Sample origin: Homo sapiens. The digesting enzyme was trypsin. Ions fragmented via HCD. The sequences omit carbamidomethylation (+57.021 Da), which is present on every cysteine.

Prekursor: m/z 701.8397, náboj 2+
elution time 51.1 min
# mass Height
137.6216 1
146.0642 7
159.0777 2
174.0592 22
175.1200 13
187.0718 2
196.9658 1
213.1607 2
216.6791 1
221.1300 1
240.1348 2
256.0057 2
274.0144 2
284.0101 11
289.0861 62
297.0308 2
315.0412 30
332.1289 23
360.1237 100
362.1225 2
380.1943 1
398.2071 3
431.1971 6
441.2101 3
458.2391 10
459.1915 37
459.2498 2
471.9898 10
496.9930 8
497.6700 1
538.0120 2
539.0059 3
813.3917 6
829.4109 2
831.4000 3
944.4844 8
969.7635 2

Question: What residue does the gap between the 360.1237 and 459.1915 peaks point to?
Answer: The two peaks differ by 99.0678; this matches valine (V), residue mass 99.0684.

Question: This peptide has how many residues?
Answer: The peptide is 12 residues long.

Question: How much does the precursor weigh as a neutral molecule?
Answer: 1401.665 Da, from (m/z − 1.00728) × 2.

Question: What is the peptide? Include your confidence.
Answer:
1) [Acetyl]-MDAVLEPFPADR	almost certain, 99%

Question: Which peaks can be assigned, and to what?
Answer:
146.0642 a1
159.0777 DA-CO internal
174.0592 b1
175.1200 y1
187.0718 DA internal
213.1607 VL internal
289.0861 b2
332.1289 a3
360.1237 b3
431.1971 a4
441.2101 y4-NH3
458.2391 y4
459.1915 b4
813.3917 y7-H2O
831.4000 y7
944.4844 y8

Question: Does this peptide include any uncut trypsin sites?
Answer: No site was missed.

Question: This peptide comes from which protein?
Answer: Cyclic AMP-responsive element-binding protein 3-like protein 1 (CREB3L1, Q96BA8), residues 1 to 12.

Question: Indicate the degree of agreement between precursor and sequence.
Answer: Error +3.6 ppm vs. calculated m/z 701.8372.